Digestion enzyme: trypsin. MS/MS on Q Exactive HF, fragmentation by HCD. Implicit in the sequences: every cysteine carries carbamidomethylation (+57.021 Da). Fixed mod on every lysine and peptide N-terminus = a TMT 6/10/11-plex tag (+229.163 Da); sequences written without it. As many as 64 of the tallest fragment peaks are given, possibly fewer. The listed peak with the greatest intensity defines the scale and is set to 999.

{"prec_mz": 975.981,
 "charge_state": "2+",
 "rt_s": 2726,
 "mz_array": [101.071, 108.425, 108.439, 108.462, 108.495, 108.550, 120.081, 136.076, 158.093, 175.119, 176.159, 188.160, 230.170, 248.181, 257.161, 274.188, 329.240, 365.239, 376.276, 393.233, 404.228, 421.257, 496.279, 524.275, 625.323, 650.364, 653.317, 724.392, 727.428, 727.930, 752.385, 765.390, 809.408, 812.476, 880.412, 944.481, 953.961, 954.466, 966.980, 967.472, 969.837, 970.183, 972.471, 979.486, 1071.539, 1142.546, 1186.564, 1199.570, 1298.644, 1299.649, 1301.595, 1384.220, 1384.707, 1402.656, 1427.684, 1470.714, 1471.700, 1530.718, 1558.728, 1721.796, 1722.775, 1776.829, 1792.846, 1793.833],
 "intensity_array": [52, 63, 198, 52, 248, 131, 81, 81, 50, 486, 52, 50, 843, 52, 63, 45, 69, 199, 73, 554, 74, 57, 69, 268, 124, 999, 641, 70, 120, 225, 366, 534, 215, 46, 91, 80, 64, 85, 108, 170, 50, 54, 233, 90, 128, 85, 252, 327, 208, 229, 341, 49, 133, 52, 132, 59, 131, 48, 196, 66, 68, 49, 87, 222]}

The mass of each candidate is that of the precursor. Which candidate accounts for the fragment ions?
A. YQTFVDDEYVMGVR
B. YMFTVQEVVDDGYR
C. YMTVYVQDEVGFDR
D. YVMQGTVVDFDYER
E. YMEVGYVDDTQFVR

It is E, YMEVGYVDDTQFVR. The number of matched b and y ions is 6 for A, 6 for B, 8 for C, 4 for D and 22 for E.

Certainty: 99%
Ion assignments:
175.119: y1
274.188: y2
421.257: y3
650.364: y5
765.390: y6
880.412: y7
979.486: y8
1142.546: y9
1199.570: y10
1298.644: y11
1427.684: y12
1558.728: y13
393.233: b1
524.275: b2
653.317: b3
752.385: b4
809.408: b5
972.471: b6
1071.539: b7
1186.564: b8
1301.595: b9
1776.829: b13
158.093: y1-NH3
257.161: y2-NH3
404.228: y3-NH3
954.466: b6-H2O
365.239: a1
496.279: a2
625.323: a3
724.392: a4
944.481: a6
966.980: prec-H2O++
967.472: prec-NH3++
101.071: imm(Q)
120.081: imm(F)
136.076: imm(Y)
230.170: intact tag
1299.649: y11 isotope